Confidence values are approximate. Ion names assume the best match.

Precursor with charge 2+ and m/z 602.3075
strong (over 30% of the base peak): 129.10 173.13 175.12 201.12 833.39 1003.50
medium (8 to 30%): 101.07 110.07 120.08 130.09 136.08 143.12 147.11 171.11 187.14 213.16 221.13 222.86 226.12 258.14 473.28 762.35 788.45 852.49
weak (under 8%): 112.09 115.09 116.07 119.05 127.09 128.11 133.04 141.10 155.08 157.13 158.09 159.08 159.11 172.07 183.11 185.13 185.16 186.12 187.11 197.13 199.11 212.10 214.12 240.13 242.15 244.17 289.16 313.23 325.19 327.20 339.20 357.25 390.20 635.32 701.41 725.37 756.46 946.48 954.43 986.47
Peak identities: 175.12: y1, 473.28: y4, 762.35: y6, 833.39: y7, 946.48: y8, 1003.50: y9, 201.12: b2, 258.14: b3, 158.09: y1-NH3, 986.47: y9-NH3, 183.11: b2-H2O, 240.13: b3-H2O, 173.13: a2, 143.12: int(GL-CO), 157.13: int(LA-CO), 171.11: int(GL), 185.13: int(LA), 242.15: int(GLA), 112.09: imm R-NH3, 133.04: imm C(cam)
Peptide call: TVGLAC(+57.02)EAINR
Certainty: good, 90%
Mods: carbamidomethylation on C6 | Elemental formula: C49H86N16O17S | Calculated mass: 1202.6078 Da | Matched intensity: 55% | Order not shown by the fragments: T1-V2, C6-E7, A8-N10

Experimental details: organism=Homo sapiens. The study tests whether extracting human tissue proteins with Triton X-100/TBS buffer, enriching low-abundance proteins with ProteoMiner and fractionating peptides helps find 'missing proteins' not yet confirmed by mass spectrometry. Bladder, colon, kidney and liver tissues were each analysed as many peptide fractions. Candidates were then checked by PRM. Experimental condition: material: liver tissue; method: LC-MS/MS, Q Exactive HF. The peptide ions were fragmented by HCD.